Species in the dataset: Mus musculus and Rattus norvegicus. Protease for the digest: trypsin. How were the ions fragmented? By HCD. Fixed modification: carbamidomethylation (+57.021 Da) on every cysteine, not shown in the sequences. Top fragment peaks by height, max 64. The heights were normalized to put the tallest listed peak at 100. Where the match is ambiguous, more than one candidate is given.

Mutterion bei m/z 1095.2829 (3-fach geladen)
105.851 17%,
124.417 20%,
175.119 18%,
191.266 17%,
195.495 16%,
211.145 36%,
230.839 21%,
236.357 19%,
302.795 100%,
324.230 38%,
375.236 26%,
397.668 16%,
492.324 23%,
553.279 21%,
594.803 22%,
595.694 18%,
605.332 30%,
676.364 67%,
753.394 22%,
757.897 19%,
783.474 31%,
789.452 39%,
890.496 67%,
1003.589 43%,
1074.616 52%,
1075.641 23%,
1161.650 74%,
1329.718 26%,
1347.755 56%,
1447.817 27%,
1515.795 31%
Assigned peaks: 175.119 (y1); 375.236 (y3); 605.332 (y5); 676.364 (y6); 789.452 (y7); 890.496 (y8); 1003.589 (y9); 1074.616 (y10); 1161.650 (y11); 1347.755 (y13); 783.474 (b8); 594.803 (b11^2); 757.897 (b14^2); 211.145 (internal-PL); 324.230 (internal-PLL)
Leading candidate: KGGISNILEEM(ox)VVQPLLVSVSALTLATETVR
Confidence in the match: good
Next best: none close
Mods: oxidation on M11 | Formula: C144H251N37O47S | Precursor mass error: +4.9 ppm | Bonds covered: 13 of 30 | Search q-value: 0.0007 | Measured neutral mass: 3282.827 Da | Stretches of unproven order: K1-L8, E9-M11, V12-Q14, P15-V18, S19-V20, T27-E28, T29-V30